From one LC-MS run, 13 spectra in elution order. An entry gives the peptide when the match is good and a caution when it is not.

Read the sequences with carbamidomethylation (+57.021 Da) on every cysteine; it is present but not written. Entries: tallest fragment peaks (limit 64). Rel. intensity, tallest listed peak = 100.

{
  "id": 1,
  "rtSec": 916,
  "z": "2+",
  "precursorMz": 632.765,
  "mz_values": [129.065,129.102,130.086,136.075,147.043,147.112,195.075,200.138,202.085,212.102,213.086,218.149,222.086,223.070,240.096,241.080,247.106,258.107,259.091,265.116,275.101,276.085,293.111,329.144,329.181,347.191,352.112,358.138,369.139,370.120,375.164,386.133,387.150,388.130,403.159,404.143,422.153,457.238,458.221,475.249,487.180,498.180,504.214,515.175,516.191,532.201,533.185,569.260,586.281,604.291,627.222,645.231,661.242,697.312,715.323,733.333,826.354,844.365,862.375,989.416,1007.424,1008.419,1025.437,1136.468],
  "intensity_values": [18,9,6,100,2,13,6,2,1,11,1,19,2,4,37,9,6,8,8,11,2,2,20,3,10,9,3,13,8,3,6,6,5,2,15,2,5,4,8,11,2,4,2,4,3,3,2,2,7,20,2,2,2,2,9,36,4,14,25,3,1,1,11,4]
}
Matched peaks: {"y1": 147.112, "y2": 218.149, "y3": 347.191, "y4": 475.249, "y5": 604.291, "y6": 733.333, "y7": 862.375, "y8": 1025.437, "b2": 240.096, "b3": 403.159, "b4": 532.201, "b5": 661.242, "y1-H2O": 129.102, "y1-NH3": 130.086, "y2-H2O": 200.138, "y3-H2O": 329.181, "y4-H2O": 457.238, "y4-NH3": 458.221, "y5-H2O": 586.281, "y6-H2O": 715.323, "y7-H2O": 844.365, "y8-H2O": 1007.424, "y8-NH3": 1008.419, "y8-H2O++": 504.214, "y9-NH3": 1136.468, "b2-H2O": 222.086, "b2-NH3": 223.070, "b3-NH3": 386.133, "b4-NH3": 515.175, "a2": 212.102, "a3": 375.164, "int EE-H2O": 241.080, "int EQ": 258.107, "int EE": 259.091, "int YE-CO": 265.116, "int YE-H2O": 275.101, "int YE": 293.111, "int QEA": 329.144, "int EEQ-H2O": 369.139, "int EEE-H2O": 370.120, "int EEQ": 387.150, "int EEE": 388.130, "int YEE-H2O": 404.143, "int YEE": 422.153, "int EEEQ": 516.191, "immonium Y": 136.075}
Suggested sequence: E[Dehydrated]QYEEEQEAK (confidence 40%); alternatively EQYE[Dehydrated]EEQEAK (confidence 25%); alternatively EQYEE[Dehydrated]EQEAK (confidence 20%)
The peaks do not settle the modification site.
Precursor neutral mass: 1263.515 Da

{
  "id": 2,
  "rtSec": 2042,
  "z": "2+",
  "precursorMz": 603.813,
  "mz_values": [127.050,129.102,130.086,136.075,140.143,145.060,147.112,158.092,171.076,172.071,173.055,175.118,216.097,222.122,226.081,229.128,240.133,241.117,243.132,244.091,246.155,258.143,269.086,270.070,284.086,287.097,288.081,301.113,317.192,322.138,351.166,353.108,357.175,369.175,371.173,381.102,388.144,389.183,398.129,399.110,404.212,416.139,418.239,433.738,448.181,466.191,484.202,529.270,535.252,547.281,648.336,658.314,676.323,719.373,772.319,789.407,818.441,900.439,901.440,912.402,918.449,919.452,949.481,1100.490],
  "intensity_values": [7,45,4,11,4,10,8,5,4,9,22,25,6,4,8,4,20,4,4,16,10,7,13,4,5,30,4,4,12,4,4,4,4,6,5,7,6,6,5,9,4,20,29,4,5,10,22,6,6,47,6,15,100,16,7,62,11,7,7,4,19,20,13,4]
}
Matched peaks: {"y1": 147.112, "y3": 404.212, "y4": 535.252, "y5": 648.336, "y6": 719.373, "y7": 818.441, "y8": 949.481, "b2": 258.143, "b3": 389.183, "y1-H2O": 129.102, "y1-NH3": 130.086, "b2-H2O": 240.133, "b2-NH3": 241.117, "b3-H2O": 371.173}
Suggested sequence: EKMVALMQEK (confidence 90%)
PTMs: none
Chemical formula: C51H91N13O16S2
Monoisotopic mass: 1205.6148 Da
Precursor neutral mass: 1205.611 Da
Termini: one end was not made by the enzyme
Order not fixed by the main ion series: E1-K2, Q8-E9

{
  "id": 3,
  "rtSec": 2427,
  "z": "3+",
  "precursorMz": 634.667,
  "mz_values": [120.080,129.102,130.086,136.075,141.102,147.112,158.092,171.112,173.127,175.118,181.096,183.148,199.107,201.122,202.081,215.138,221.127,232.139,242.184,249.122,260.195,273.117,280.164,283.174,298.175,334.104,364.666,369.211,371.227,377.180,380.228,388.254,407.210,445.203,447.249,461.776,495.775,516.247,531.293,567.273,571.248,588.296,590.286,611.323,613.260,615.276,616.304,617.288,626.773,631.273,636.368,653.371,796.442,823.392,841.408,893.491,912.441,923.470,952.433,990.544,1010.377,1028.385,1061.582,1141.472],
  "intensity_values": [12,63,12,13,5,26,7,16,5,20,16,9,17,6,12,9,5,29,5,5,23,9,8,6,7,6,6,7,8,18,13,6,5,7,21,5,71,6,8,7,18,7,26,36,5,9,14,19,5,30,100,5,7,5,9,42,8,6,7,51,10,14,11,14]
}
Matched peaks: {"y1": 175.118, "y5": 611.323, "y7": 796.442, "y8": 893.491, "y8++": 447.249, "y9": 990.544, "y9++": 495.775, "y10": 1061.582, "y10++": 531.293, "y12++": 636.368, "b2": 199.107, "b3": 298.175, "b4": 369.211, "b5": 516.247, "b6": 631.273, "b8": 841.408, "b9": 912.441, "y1-NH3": 158.092, "b2-H2O": 181.096, "b3-H2O": 280.164, "b6-CH4SO": 567.273, "b6-H2O": 613.260, "b8-H2O": 823.392, "a2": 171.112, "int TV-CO": 173.127, "int TV": 201.122, "int PGK": 283.174, "int AM[Oxidation]D": 334.104, "int PPGK": 380.228}
Suggested sequence: PTVAM[Oxidation]DPIAPPGKPQNPR (confidence 99%)
PTMs: oxidation on M5
Chemical formula: C83H136N24O25S
Monoisotopic mass: 1900.9829 Da
Precursor neutral mass: 1900.979 Da
Order not fixed by the main ion series: P1-T2, P7-I8, G12-K13, P14-P17

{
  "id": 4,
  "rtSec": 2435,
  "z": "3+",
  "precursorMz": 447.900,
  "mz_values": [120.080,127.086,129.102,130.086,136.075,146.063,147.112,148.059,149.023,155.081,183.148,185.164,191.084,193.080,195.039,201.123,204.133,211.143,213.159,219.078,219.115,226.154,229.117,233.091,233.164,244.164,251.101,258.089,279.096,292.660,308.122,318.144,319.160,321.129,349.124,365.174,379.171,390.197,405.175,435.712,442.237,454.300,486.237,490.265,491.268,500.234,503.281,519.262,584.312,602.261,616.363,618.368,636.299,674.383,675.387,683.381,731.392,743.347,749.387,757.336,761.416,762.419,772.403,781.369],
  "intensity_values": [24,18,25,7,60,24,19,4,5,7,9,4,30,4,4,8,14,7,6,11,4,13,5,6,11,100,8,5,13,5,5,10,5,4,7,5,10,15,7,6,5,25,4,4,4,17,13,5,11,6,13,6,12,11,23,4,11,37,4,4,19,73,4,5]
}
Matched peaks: {"y1": 147.112, "y2": 244.164, "b3": 349.124, "b7": 757.336, "b7++": 379.171, "b8++": 435.712, "b9++": 500.234, "y1-H2O": 129.102, "y1-NH3": 130.086, "y2-H2O": 226.154, "b2-NH3": 195.039, "b6-H2O": 602.261, "a3": 321.129}
Suggested sequence: ND[Dehydrated]HISAHLEVPK (confidence 85%)
PTMs: dehydration on D2
Chemical formula: C59H92N18O18
Monoisotopic mass: 1340.6837 Da
Precursor neutral mass: 1340.678 Da
Order not fixed by the main ion series: N1-H3, I4-H7

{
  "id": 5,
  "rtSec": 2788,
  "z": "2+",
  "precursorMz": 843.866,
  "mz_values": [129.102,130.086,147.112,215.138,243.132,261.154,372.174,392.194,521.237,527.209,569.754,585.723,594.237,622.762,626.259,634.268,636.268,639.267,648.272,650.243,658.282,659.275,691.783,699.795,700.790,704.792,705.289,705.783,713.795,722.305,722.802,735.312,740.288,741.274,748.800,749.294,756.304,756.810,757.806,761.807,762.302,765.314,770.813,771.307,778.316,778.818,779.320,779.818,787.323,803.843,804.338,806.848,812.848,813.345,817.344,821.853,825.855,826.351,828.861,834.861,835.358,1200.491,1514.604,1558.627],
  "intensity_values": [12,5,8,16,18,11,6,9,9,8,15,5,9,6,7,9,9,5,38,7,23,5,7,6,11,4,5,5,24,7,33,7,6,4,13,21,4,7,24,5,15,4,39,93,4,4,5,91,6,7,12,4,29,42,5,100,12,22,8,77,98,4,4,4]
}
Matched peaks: -
Suggested sequence: not identified
Precursor neutral mass: 1685.717 Da

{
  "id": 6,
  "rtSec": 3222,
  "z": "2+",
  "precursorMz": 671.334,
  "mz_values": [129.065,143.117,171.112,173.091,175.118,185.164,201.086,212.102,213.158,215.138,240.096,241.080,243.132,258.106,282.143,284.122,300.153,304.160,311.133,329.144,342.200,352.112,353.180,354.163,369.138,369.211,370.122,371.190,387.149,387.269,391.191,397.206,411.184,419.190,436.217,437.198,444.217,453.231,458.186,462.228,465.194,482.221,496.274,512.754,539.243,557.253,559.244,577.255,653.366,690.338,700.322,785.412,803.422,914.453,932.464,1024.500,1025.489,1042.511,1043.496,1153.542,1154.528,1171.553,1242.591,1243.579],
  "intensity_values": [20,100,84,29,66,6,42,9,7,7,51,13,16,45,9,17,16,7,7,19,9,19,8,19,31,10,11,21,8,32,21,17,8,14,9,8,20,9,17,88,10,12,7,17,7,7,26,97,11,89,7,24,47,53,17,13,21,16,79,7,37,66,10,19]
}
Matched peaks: {"y1": 175.118, "y2": 304.160, "y3": 391.191, "y4": 462.228, "y5": 577.255, "y6": 690.338, "y7": 803.422, "y8": 914.453, "y9": 1042.511, "y10": 1171.553, "y11": 1242.591, "b2": 171.112, "b3": 300.153, "b5": 539.243, "y4-H2O": 444.217, "y5-H2O": 559.244, "y7-H2O": 785.412, "y9-H2O": 1024.500, "y9-NH3": 1025.489, "y9-H2O++": 512.754, "y10-H2O": 1153.542, "y10-NH3": 1154.528, "b3-H2O": 282.143, "b4-NH3": 411.184, "a2": 143.117, "int AE-CO": 173.091, "int AE": 201.086, "int QE[Dehydrated]-CO": 212.102, "int QE[Dehydrated]": 240.096, "int EQ": 258.106, "int AEQ-H2O": 311.133, "int AEQ": 329.144, "int LLD": 342.200, "int QE[Dehydrated]L": 353.180, "int EQE[Dehydrated]": 369.138, "int E[Dehydrated]LLD": 453.231, "int EQE[Dehydrated]L": 482.221}
Suggested sequence: VAEQE[Dehydrated]LLDASER (confidence 85%)
PTMs: dehydration on E5
Chemical formula: C56H92N16O22
Monoisotopic mass: 1340.6572 Da
Precursor neutral mass: 1340.653 Da
Order not fixed by the main ion series: none

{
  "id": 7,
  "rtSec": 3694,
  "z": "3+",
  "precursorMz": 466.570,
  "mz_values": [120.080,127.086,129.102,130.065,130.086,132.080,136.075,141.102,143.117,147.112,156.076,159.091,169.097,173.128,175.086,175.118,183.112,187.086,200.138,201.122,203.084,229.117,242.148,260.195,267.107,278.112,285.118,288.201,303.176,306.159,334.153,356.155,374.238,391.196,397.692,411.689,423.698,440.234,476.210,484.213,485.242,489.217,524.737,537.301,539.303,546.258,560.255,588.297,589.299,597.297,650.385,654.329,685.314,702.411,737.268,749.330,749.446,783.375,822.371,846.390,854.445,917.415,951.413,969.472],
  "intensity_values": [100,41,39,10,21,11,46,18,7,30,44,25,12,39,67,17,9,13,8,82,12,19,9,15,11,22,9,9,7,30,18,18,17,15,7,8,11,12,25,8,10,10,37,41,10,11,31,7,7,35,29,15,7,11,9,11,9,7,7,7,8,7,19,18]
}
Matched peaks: {"y1": 175.118, "y3": 303.176, "y4": 440.234, "y5": 539.303, "y6": 654.329, "y8": 854.445, "y9": 969.472, "y9++": 485.242, "b2": 229.117, "a2": 201.122}
Suggested sequence: DLTVDSLDVHAGR (confidence 98%)
PTMs: none
Chemical formula: C58H96N18O22
Monoisotopic mass: 1396.6947 Da
Precursor neutral mass: 1396.688 Da
Termini: one end was not made by the enzyme
Order not fixed by the main ion series: D1-L2, T3-V4, S6-L7, A11-G12

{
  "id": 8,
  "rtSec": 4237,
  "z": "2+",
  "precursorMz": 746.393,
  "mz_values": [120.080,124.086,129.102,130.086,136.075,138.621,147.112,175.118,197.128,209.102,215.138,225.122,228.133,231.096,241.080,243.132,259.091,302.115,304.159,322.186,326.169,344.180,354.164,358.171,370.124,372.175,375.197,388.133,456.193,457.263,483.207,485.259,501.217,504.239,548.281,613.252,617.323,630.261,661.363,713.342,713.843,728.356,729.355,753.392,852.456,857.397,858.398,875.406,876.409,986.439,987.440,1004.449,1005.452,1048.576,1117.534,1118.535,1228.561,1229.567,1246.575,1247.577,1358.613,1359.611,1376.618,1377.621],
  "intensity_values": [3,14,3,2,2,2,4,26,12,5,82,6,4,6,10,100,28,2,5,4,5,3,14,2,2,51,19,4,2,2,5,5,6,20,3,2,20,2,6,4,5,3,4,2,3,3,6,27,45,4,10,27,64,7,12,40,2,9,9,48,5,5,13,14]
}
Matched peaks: {"y1": 147.112, "y6": 753.392, "y7": 852.456, "y9": 1048.576, "b2": 228.133, "y1-H2O": 129.102, "y1-NH3": 130.086, "immonium F": 120.080, "immonium Y": 136.075}
Suggested sequence: LNSEPVVAQYPFK (confidence 40%)
Precursor neutral mass: 1490.771 Da

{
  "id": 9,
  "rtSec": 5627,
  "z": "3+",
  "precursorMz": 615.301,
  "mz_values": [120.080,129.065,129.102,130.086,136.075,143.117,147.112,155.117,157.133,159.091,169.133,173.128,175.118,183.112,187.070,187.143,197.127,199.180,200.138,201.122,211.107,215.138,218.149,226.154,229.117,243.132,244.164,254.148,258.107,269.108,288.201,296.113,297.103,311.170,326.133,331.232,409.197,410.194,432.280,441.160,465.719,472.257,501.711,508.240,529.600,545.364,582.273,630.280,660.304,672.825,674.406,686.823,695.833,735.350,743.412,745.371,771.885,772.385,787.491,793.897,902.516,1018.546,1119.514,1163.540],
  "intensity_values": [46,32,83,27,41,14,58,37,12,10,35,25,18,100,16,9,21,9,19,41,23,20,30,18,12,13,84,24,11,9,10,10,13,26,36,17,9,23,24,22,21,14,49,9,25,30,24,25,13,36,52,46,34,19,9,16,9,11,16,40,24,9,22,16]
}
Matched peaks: {"y1": 147.112, "y2": 244.164, "y4": 472.257, "y7": 743.412, "y11": 1163.540, "y11++": 582.273, "y13++": 695.833, "y14++": 745.371, "y15++": 793.897, "y15+++": 529.600, "b2": 129.065, "b3": 258.107, "y1-H2O": 129.102, "y1-NH3": 130.086, "y2-H2O": 226.154, "int PVN": 311.170}
Suggested sequence: AGEPVNIPADVTGLPMPK with a calcium ion in place of two protons (+37.947 Da) (unlocalised) (confidence 90%)
Precursor neutral mass: 1842.881 Da

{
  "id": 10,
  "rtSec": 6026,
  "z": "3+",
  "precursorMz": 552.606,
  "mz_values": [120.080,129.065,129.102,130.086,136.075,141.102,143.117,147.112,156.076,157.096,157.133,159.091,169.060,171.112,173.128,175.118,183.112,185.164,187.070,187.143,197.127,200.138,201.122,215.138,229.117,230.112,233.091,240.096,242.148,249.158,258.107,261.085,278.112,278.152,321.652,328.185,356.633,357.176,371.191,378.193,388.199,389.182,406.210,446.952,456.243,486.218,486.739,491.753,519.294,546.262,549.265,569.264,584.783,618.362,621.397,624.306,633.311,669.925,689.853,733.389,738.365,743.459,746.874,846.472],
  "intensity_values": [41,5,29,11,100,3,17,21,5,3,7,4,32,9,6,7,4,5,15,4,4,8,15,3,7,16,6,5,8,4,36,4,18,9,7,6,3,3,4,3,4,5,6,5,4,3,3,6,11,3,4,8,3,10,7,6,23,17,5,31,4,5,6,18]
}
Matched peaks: {"y1": 147.112, "y9++": 549.265, "y10++": 584.783, "y11++": 633.311, "y12++": 689.853, "y13++": 746.874, "b2": 278.112, "y1-H2O": 129.102, "y1-NH3": 130.086, "y2-H2O": 200.138, "y2-NH3": 201.122, "y11-H2O++": 624.306, "y13-NH3++": 738.365, "b2-NH3": 261.085, "immonium F": 120.080, "immonium Y": 136.075}
Suggested sequence: YNLPADLPQFIQAK with a calcium ion in place of two protons (+37.947 Da) (unlocalised) (confidence 40%)
Precursor neutral mass: 1654.796 Da

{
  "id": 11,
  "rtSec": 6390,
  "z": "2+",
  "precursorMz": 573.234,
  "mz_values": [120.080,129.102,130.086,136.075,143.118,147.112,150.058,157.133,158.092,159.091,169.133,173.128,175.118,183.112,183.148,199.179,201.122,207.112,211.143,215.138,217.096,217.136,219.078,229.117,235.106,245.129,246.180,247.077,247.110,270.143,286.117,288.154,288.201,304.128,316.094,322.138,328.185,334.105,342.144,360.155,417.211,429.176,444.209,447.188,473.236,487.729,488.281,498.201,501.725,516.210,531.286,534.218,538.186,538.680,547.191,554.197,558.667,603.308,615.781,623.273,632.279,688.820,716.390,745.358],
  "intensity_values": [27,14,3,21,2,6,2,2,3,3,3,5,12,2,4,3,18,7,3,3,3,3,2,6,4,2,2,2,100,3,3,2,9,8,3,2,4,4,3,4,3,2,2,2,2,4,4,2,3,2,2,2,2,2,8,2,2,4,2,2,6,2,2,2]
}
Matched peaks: {"y1": 150.058, "y2": 247.110, "b2": 235.106, "b3": 322.138, "b2-H2O": 217.096, "b3-H2O": 304.128, "b4-H2O": 417.211, "a2": 207.112, "int SL-CO": 173.128, "int SL-H2O": 183.112, "int SL": 201.122, "int SM": 219.078, "int MD": 247.077, "int SSL-H2O": 270.143, "int SSL": 288.154, "int MDS-H2O": 316.094, "int MDS": 334.105, "int SLMD": 447.188, "immonium F": 120.080}
Suggested sequence: FSSLMDSMPM (confidence 35%)
Precursor neutral mass: 1144.453 Da

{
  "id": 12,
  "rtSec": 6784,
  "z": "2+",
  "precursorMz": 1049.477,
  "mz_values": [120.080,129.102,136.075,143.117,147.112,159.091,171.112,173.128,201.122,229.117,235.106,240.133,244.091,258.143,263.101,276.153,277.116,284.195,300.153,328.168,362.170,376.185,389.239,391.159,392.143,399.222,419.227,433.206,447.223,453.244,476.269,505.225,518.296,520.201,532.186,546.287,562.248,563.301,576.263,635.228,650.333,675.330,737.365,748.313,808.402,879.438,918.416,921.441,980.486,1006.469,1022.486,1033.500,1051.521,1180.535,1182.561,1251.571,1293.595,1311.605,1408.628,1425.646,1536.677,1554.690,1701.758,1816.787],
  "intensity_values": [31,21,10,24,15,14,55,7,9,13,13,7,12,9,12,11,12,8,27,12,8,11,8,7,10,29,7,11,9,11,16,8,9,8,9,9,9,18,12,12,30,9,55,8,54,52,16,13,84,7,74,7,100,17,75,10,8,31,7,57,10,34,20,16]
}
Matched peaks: {"y4": 453.244, "y11": 1180.535, "y12": 1251.571, "b7": 918.416, "b3-H2O": 328.168, "immonium W": 159.091}
Suggested sequence: MTLWWEAPLNDGCAPVTH (confidence 50%)
Precursor neutral mass: 2096.939 Da

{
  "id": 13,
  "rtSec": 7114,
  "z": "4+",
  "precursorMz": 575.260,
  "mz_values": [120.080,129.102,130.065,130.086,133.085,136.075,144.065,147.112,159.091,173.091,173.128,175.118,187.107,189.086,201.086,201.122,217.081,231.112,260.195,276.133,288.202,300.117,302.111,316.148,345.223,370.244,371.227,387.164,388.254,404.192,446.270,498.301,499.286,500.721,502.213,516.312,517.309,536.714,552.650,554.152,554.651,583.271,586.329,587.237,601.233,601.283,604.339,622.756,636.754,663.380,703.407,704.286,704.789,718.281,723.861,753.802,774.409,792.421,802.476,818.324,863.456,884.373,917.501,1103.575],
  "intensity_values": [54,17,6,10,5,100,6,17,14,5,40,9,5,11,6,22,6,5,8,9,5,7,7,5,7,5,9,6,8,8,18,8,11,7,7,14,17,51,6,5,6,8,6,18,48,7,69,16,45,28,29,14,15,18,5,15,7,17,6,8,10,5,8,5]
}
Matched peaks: {"y1": 147.112, "y2": 260.195, "y3": 388.254, "y4": 516.312, "y5": 663.380, "y6": 792.421, "y7": 863.456, "b2": 201.122, "b3": 316.148, "y1-H2O": 129.102, "y1-NH3": 130.086, "y3-H2O": 370.244, "y3-NH3": 371.227, "y4-H2O": 498.301, "y4-NH3": 499.286, "y6-H2O": 774.409, "a2": 173.128, "int FQQ": 404.192, "immonium F": 120.080, "immonium Y": 136.075}
Suggested sequence: SLDLSGQAFDEAYAEFQQLK with a calcium ion in place of two protons (+37.947 Da) (unlocalised) (confidence 40%)
Precursor neutral mass: 2297.011 Da

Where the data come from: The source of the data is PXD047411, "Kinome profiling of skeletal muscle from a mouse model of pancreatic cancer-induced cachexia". The sample is from Mus musculus. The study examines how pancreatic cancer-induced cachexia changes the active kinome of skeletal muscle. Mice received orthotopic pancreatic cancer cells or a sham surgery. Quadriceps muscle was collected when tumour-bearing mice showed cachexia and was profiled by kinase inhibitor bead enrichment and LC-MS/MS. The enzyme used for digestion was trypsin. Recorded with HCD fragmentation (instrument: Q Exactive HF).